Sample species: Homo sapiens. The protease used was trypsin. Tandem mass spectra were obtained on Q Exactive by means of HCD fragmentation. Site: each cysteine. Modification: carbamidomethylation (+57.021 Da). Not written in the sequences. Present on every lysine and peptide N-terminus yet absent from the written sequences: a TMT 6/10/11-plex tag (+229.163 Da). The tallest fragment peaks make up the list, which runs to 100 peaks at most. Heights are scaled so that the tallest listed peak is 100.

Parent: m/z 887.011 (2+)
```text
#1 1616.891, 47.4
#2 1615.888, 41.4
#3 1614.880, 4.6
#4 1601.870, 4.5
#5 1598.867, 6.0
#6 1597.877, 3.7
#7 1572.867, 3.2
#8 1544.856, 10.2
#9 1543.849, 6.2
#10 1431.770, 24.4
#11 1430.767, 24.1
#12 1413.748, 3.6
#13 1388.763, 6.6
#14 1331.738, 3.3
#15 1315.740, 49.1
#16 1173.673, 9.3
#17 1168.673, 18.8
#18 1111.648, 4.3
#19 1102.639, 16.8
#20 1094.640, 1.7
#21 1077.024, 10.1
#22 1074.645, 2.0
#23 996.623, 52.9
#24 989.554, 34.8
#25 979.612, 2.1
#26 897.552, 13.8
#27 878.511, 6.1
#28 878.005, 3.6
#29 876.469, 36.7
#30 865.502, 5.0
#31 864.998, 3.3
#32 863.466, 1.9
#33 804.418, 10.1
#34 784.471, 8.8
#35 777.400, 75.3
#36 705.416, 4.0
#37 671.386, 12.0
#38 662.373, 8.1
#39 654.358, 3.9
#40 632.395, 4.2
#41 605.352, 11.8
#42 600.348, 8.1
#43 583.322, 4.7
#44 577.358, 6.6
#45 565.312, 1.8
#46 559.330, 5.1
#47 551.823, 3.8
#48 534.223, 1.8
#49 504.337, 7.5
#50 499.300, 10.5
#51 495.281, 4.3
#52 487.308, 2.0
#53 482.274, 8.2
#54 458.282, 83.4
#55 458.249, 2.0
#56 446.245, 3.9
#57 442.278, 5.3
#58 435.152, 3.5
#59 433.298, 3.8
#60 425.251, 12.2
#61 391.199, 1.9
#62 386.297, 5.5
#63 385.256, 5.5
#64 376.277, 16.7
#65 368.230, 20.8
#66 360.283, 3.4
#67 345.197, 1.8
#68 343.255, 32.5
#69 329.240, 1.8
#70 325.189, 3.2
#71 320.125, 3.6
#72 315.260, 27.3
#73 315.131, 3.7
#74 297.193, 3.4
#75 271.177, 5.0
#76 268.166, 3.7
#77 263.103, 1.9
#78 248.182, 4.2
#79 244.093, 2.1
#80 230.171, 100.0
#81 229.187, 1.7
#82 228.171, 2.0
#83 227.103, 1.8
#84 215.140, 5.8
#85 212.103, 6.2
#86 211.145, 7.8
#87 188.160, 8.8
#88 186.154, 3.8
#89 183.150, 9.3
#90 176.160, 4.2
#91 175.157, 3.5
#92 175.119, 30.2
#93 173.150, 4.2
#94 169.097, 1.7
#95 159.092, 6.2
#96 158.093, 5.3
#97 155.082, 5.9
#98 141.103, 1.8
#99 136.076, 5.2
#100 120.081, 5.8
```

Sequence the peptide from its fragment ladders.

In neutral form, the 2+ precursor at m/z 887.011 has a mass of 1772.007 Da.

The y series goes from the C-terminus, and its starting value is water plus a proton (19.018):
y1 175.119: +156.101 = R
y3 385.256: +210.137 = a gap (could be L/I + P, in either order)
y4 442.278: +57.022 = G
y5 499.300: +57.022 = G
y6 600.348: +101.048 = T
y7 671.386: +71.038 = A
y8 784.471: +113.085 = L/I
y9 897.552: +113.081 = L/I
y10 996.623: +99.071 = V
y11 1111.648: +115.025 = D
y12 1168.673: +57.025 = G
y13 1315.740: +147.067 = F
y14 1430.767: +115.027 = D
What remains between the final y ion and the whole peptide (MH+)? 342.25 = L/I with the terminal +229.16

Stepping through the b ions from the N-terminus, beginning from a proton (1.007):
b1 343.255: +342.248 = L/I with the terminal +229.16
b2 458.282: +115.027 = D
b3 605.352: +147.070 = F
b4 662.373: +57.021 = G
b5 777.400: +115.027 = D
b6 876.469: +99.069 = V
b7 989.554: +113.085 = L/I
b8 1102.639: +113.085 = L/I
b9 1173.673: +71.034 = A
b11 1331.738: +158.065 = a gap (could be A + S, or G + T, in either order)
b12 1388.763: +57.025 = G
Delta mass, final b ion to full peptide (MH+ minus water): 366.24 = a gap of unknown composition

Together the steps give LDFGDVLLATGG<210.137>R, with each open stretch written as its mass. L is written for L/I.

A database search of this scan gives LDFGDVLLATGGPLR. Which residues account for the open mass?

210.137: PL, 210.137 by calculation
Calculated mass 1772.004 Da; observed 1772.007 Da.

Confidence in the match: 99%
Explained peaks:
m/z 120.081: immonium F
m/z 155.082: GP internal
m/z 158.093: y1-NH3
m/z 175.119: y1
m/z 183.150: PL-CO internal
m/z 211.145: PL internal
m/z 212.103: GGP internal
m/z 230.171: cleaved tag
m/z 263.103: DF internal
m/z 268.166: GPL internal
m/z 271.177: y2-NH3
m/z 315.260: a1
m/z 320.125: DFG internal
m/z 325.189: GGPL internal
m/z 343.255: b1
m/z 368.230: y3-NH3
m/z 385.256: y3
m/z 425.251: y4-NH3
m/z 435.152: DFGD internal
m/z 442.278: y4
m/z 458.282: b2
m/z 482.274: y5-NH3
m/z 499.300: y5
m/z 577.358: a3
m/z 583.322: y6-NH3
m/z 600.348: y6
m/z 605.352: b3
m/z 654.358: y7-NH3
m/z 662.373: b4
m/z 671.386: y7
m/z 777.400: b5
m/z 784.471: y8
m/z 876.469: b6
m/z 878.005: precursor-H2O 2+
m/z 878.511: precursor-H2O 2+ M+1
m/z 897.552: y9
m/z 989.554: b7
m/z 996.623: y10
m/z 1074.645: a8
m/z 1102.639: b8
m/z 1111.648: y11
m/z 1168.673: y12
m/z 1173.673: b9
m/z 1315.740: y13
m/z 1331.738: b11
m/z 1388.763: b12
m/z 1413.748: y14-NH3
m/z 1430.767: y14
m/z 1431.770: y14 M+1